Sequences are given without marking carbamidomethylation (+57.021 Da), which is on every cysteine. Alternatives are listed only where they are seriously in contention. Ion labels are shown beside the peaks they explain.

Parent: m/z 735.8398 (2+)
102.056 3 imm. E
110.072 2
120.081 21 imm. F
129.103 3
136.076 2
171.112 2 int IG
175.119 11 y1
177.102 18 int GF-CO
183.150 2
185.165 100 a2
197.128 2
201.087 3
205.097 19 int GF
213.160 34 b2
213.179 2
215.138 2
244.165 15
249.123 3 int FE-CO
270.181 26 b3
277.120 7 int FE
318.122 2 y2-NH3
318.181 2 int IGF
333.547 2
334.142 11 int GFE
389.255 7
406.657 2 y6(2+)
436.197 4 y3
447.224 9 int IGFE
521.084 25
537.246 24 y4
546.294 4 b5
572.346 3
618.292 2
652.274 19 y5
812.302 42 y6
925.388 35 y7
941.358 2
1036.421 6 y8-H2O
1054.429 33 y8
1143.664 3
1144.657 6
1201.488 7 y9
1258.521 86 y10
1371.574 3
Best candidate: VIGFELCDTTCR (prob. 99%)
Mods: only the fixed ones; Molecular formula: C61H99N17O21S2; Protein: Sialic acid-specific 9-O-acetylesterase (CCNA_03151, A0A0H3CCH7); Protein positions: 577-588; Measured neutral mass: 1469.665 Da; Order not fixed by the main ion series: V1-I2, T10-C11

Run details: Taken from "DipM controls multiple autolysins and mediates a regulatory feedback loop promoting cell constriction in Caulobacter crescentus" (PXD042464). Organism of origin: Caulobacter vibrioides. Sample conditions: strain: NA1000 derivative; material: cells; extract: anti-FLAG co-immunoprecipitation after formaldehyde crosslinking. The protease used was trypsin. The mass spectrometer used was Q Exactive Plus, with HCD as the fragmentation method.